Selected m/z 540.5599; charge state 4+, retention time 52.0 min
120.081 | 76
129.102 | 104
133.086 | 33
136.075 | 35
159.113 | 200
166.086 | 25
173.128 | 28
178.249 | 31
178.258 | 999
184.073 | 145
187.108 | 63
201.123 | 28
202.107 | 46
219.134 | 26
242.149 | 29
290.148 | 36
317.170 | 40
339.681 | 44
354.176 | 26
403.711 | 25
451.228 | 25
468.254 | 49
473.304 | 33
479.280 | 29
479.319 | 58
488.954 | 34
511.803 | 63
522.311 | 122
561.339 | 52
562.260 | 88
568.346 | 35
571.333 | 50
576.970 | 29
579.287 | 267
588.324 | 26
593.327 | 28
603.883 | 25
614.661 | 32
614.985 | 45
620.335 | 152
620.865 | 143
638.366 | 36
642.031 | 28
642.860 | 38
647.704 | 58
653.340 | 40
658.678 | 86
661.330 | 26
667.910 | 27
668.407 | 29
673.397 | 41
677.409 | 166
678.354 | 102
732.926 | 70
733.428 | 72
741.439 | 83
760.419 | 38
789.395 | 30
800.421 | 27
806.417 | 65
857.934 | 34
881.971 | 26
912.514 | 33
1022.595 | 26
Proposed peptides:
  (-17.03)-QPKGGQVQIVTKKIDLSHVT (probable, 90%)
Modifications: cyclisation to pyroglutamate on the N-terminus
Molecular formula: C96H163N27O29
Monoisotopic mass: 2158.2110 Da
Precursor error: -0.2 ppm
Bonds covered: 8 of 19
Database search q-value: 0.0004
Protein: Microtubule-associated protein 2 (MAP2, P11137)
Position in protein: 1686-1705
Species: Homo sapiens
Observed mass: 2158.210 Da
What each peak is: 219.13 -> y2 | 912.51 -> y8 | 571.33 -> y10++ | 620.87 -> y11++ | 677.41 -> y12++ | 741.44 -> y13++ | 451.23 -> b5 | 579.29 -> b6 | 290.15 -> b6++ | 678.35 -> b7 | 339.68 -> b7++ | 806.42 -> b8 | 403.71 -> b8++ | 647.70 -> b18+++ | 201.12 -> y2-H2O | 1022.60 -> y9-H2O | 511.80 -> y9-H2O++ | 668.41 -> y12-H2O++ | 732.93 -> y13-NH3++ | 562.26 -> b6-NH3 | 661.33 -> b7-NH3 | 789.40 -> b8-NH3 | 468.25 -> internal PKGGQ | 733.43 -> y13-NH3++ M+1

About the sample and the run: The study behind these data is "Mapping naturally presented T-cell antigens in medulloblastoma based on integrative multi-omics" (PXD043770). Sample origin: Homo sapiens. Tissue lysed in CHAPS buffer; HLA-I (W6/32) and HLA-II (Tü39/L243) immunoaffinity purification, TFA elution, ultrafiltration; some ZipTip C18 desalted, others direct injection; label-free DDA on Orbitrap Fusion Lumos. The sample: material: brain tumor tissue; clinical group: medulloblastoma; extract: HLA class II immunoprecipitation (Tü39 and L243). Sample preparation did not include digestion with a protease. Note that the data were acquired on Orbitrap Fusion Lumos with HCD fragmentation.